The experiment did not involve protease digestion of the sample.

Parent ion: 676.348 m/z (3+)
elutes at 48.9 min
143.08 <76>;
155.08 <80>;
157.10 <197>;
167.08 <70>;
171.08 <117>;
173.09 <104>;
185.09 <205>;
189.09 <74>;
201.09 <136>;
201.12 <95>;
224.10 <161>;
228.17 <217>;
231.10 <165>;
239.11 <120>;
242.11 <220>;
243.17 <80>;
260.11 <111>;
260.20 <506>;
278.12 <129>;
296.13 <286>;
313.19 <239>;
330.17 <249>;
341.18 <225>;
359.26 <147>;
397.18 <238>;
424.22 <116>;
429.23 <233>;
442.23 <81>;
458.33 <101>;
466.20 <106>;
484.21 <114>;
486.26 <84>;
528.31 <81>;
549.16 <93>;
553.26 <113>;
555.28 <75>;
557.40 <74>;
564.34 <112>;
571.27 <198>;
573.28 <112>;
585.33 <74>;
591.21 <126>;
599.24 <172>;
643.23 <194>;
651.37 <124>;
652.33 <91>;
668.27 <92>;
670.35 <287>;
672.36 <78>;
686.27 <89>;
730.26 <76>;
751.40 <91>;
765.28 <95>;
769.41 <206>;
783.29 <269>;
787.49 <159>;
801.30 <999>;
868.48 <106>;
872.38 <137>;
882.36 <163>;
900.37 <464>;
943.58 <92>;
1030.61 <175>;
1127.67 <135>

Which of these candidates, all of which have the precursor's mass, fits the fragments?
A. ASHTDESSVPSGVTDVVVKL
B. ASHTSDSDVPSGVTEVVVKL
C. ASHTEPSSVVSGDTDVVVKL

Choice B (ASHTSDSDVPSGVTEVVVKL). Count of matched b and y ions: 6 for A, 16 for B and 7 for C.

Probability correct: 99%
Peak labels:
* 157.10 = int(GV)
* 167.08 = int(PS-H2O)
* 171.08 = int(TS-H2O)
* 185.09 = int(PS)
* 189.09 = int(TS)
* 201.12 = int(VT)
* 224.10 = int(PSG-H2O)
* 228.17 = int(VK)
* 231.10 = int(TE)
* 239.11 = int(HT)
* 242.11 = int(PSG)
* 243.17 = y2-NH3
* 260.20 = y2
* 278.12 = b3-H2O
* 296.13 = b3
* 330.17 = int(VTE)
* 341.18 = int(VPSG)
* 359.26 = y3
* 397.18 = b4
* 429.23 = int(VTEV)
* 442.23 = int(PSGVT)
* 458.33 = y4
* 466.20 = b5-H2O
* 484.21 = b5
* 557.40 = y5
* 564.34 = y11++
* 571.27 = int(PSGVTE)
* 599.24 = b6
* 668.27 = b7-H2O
* 670.35 = precursor-H2O+++
* 686.27 = b7
* 783.29 = b8-H2O
* 787.49 = y7
* 801.30 = b8
* 872.38 = a9
* 882.36 = b9-H2O
* 900.37 = b9
* 943.58 = y9
* 1030.61 = y10
* 1127.67 = y11